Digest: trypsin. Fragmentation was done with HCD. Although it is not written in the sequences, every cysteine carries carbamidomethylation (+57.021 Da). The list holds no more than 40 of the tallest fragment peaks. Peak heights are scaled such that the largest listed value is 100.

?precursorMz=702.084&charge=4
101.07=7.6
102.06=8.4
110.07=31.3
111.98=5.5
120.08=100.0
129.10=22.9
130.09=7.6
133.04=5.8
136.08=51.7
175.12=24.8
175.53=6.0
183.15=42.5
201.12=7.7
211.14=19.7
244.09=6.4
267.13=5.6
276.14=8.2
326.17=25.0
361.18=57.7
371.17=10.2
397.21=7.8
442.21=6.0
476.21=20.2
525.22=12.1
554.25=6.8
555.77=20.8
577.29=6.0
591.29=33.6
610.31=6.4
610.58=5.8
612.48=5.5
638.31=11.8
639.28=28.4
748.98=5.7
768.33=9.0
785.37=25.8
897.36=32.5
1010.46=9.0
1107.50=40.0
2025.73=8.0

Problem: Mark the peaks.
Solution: 175.12 (y_1 +R); 361.18 (y_3 +GE); 476.21 (y_4 +N(deam)); 639.28 (y_5 +Y); 768.33 (y_6 +E); 897.36 (y_7 +E); 1107.50 (y_9 +PL); 554.25 (y_9 2+); 525.22 (b_4); 638.31 (b_5 +L); 785.37 (b_6 +F); 555.77 (b_9 2+ +PLD); 591.29 (b_10 2+ +A); 610.31 (a_5); 183.15 (internal PL-CO); 211.14 (internal PL); 276.14 (internal FQ); 326.17 (internal PLD); 397.21 (internal PLDA); 101.07 (Q immonium); 102.06 (E immonium); 110.07 (H immonium); 120.08 (F immonium); 136.08 (Y immonium)

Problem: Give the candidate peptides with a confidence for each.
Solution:
#1 SYHHLFPLDAFQEIPLEEYN(deam)GER, probability 0.99

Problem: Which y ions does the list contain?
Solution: y1, y3, y4, y5, y6, y7 and y9.

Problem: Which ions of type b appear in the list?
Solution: b4, b5, b6, b9 and b10.

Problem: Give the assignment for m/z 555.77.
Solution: m/z 555.77 is labelled b_9 2+, which refers to the first 9 residues (SYHHLFPLD), charge 2+.